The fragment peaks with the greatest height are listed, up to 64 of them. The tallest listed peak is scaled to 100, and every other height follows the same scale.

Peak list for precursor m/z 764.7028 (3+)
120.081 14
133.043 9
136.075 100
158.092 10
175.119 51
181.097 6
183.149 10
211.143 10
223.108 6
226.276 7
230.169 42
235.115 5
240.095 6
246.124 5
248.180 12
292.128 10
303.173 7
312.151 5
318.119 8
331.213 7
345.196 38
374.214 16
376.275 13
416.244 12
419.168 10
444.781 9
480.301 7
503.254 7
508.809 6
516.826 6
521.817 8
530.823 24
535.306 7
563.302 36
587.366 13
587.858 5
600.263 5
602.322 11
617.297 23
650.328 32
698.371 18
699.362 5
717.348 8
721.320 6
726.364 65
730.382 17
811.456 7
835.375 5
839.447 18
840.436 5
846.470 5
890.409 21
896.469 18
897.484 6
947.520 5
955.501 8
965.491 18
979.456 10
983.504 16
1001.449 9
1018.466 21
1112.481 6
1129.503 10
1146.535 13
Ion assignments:
y1 175.119
y2 303.173
y3 374.214
y4 503.254
y5 617.297
y6 730.382
y7 890.409
y8 1018.466
y9 1146.535
b1 345.196
b3 563.302
b4 726.364
b5 839.447
b6 896.469
b7 983.504
y1-NH3 158.092
y8-NH3 1001.449
y9-NH3 1129.503
b7-H2O 965.491
a3 535.306
a4 698.371
a5 811.456
a7 955.501
YQ internal 292.128
imm. F 120.081
imm. C(cam) 133.043
imm. Y 136.075
cleaved tag 230.169
Rank 1: (tmt)-N(deam)AFYIGSYQQC(cam)INEAQR
Probability: 0.99
Also possible: none in contention
Theoretical neutral mass: 2291.0844 Da
Precursor error: +1.0 ppm
Explained intensity: 67%
Cleavages seen: 15 of 16
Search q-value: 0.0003
Neutral mass: 2291.087 Da
Stretches of unproven order: A2-F3

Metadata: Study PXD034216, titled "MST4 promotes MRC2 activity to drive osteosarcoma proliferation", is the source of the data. Sample organism: Homo sapiens. The sample: strain: SaOS-2; material: osteosarcoma cells; tmt mix: MST4 overexpression and empty vector control, three replicates each. Protease for the digest: trypsin. Fragment spectra were generated by HCD and measured on Orbitrap Fusion.